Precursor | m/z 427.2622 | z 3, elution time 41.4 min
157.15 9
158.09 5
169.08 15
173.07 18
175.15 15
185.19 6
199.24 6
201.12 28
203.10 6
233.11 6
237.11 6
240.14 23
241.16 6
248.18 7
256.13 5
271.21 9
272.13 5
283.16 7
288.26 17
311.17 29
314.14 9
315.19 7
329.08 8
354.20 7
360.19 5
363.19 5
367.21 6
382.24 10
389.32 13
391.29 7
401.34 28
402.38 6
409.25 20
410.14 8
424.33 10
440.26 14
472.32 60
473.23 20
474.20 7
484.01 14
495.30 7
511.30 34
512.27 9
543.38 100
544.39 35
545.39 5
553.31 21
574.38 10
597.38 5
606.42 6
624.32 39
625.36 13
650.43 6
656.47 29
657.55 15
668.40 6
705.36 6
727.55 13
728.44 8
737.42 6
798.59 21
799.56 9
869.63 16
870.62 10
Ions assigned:
- y1+, 175.15
- y2+, 288.26
- y3+, 401.34
- y4+, 472.32
- y5+, 543.38
- y6+, 656.47
- y7+, 727.55
- y8+, 798.59
- y9+, 869.63
- y10++, 484.01
- b2+, 201.12
- b3+, 314.14
- b6+, 553.31
- b7+, 624.32
- b8+, 737.42
- b10++, 440.26
- y1-H2O+, 157.15
- y2-NH3+, 271.21
- b7-H2O+, 606.42
- a2+, 173.07
- y3+ iso1, 402.38
- y4+ iso1, 473.23
- y5+ iso1, 544.39
- b7+ iso1, 625.36
- y6+ iso1, 657.55
- y8+ iso1, 799.56
- y9+ iso1, 870.62
Top hit: AEIPAAAIAAIIR [secure]
Modified residues: none
Chemical formula: C58H102N16O16
Calculated monoisotopic mass: 1278.7660 Da
Precursor error: -0.9 ppm
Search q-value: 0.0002
Order taken from the database: A1-E2

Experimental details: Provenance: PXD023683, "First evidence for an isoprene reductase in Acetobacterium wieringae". Recorded for this sample: organism: enrichment culture (Acetobacterium wieringae and Comamonas sp.); material: cells; medium: H2/bicarbonate minimal medium; treatment: no isoprene; time: 10 days. Cleavage enzyme: trypsin. Precursors were fragmented using HCD; instrument: Orbitrap Fusion Lumos. Fragments were measured at unit resolution, so match them within 0.5 m/z.